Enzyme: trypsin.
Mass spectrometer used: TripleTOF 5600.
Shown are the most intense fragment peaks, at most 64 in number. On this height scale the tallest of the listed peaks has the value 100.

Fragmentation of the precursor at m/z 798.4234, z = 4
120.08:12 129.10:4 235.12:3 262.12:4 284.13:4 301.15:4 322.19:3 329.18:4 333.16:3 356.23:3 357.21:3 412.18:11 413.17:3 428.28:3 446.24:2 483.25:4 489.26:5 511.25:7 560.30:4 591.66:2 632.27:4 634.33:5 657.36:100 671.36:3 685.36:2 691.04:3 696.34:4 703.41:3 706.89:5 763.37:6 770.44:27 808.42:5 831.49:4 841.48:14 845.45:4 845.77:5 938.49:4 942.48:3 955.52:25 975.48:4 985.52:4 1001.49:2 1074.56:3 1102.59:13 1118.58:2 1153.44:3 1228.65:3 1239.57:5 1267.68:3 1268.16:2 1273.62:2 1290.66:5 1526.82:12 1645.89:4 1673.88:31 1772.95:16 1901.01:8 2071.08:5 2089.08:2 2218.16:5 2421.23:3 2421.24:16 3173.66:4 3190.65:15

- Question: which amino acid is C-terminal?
  K (lysine).

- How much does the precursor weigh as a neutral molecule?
  3189.664 Da, found by subtracting 1.00728 from the m/z and multiplying the difference by 4.

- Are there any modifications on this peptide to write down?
  No, none to report.

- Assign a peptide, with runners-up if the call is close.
  1. KVTVFQQPHYLANFVQSTFNALPADQVK: 0.99

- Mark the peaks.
  657.36	y6
1673.88	b14
770.44	y7
955.52	y9
1772.95	b15
3190.65	p
841.48	y8
1102.59	y10
120.08	Imm-F
1526.82	b13
412.18	internal PADQ
1901.01	b16
2218.16	b19-H2O
1290.66	y12
489.26	y4
706.89	b12^2+
634.33	b16^3+
2071.08	b18-H2O
845.45	b22^3+
1645.89	a14
129.10	y1-H2O
262.12	internal NF
985.52	b17-H2O^2+
831.49	b7
329.18	y6^2+
560.30	y5
696.34	internal PHYLAN
938.49	y9-NH3
333.16	internal ANF
671.36	b11^2+
2421.23	b21
357.21	y3-NH3
942.48	b16-NH3^2+
703.41	b6
428.28	b4
356.23	y3-H2O
235.12	internal PH
1267.68	b22^2+
1228.65	b10
591.66	b15^3+
446.24	internal LANF
1273.62	y12-NH3
2089.08	b18
1118.58	b19^2+